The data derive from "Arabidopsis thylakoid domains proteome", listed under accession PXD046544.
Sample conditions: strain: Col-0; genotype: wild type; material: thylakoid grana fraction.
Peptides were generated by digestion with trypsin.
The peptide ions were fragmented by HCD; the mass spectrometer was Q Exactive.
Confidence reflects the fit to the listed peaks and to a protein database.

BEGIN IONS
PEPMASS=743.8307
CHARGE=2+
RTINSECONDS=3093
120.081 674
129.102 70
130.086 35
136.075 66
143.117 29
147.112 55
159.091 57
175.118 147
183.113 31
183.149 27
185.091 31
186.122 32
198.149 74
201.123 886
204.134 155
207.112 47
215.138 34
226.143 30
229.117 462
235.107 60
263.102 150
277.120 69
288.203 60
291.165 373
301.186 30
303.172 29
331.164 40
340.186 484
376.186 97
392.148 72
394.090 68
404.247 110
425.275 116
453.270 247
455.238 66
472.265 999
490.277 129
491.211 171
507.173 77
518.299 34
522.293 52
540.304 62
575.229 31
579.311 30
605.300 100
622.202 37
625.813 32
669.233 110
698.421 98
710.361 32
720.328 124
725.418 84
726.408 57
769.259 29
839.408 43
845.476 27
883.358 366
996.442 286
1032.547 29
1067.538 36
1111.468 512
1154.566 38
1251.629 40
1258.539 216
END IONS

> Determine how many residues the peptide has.
The peptide has 13 residues.

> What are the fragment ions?
147.11 y1+ +K
204.13 y2+ +G
491.21 y5+ +DGD
1258.54 y11+
229.12 b2+ +EV
376.19 b3+ +F
996.44 b8+
1111.47 b9+ +D
129.10 y1-H2O+
130.09 y1-NH3+
186.12 y2-H2O+
201.12 a2+
120.08 imm. F

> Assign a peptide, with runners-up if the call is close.
EVFVFC[Carbamidomethyl]DVDGDGK
Estimated confidence: high
Alternatives: -

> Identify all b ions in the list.
b2, b3, b8 and b9.

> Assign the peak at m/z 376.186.
The identity of the m/z 376.186 peak is b3+: the first 3 residues (EVF), charge 1+.

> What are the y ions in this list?
y1, y2, y5 and y11.

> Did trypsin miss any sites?
Count: 0.